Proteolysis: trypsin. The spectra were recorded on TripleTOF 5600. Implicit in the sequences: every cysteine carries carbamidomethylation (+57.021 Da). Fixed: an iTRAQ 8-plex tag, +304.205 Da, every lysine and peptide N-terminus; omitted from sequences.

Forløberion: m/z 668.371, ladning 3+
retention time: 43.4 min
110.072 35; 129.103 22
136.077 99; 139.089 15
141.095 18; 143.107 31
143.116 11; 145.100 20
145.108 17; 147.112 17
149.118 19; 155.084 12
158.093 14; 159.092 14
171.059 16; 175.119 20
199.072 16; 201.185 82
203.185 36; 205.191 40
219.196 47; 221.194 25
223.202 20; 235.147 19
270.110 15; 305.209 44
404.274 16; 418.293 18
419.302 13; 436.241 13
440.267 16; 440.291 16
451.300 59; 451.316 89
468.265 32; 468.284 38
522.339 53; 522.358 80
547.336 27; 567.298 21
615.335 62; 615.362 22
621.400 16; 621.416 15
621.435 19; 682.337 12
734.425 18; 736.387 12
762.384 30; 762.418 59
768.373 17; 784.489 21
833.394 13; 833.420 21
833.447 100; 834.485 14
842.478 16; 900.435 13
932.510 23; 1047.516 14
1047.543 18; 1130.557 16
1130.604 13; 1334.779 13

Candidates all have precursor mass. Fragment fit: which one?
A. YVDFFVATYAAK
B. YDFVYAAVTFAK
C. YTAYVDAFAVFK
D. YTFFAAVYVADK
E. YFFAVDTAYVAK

E.

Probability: 0.99
Ion assignments:
  451.316 y1 +K
  522.358 y2 +A
  621.416 y3 +V
  784.489 y4 +Y
  468.284 b1 +Y
  615.335 b2 +F
  762.418 b3 +F
  833.447 b4 +A
  932.510 b5 +V
  1047.543 b6 +D
  1130.604 b7-H2O
  734.425 a3
  136.077 imm(Y)
  305.209 cleaved tag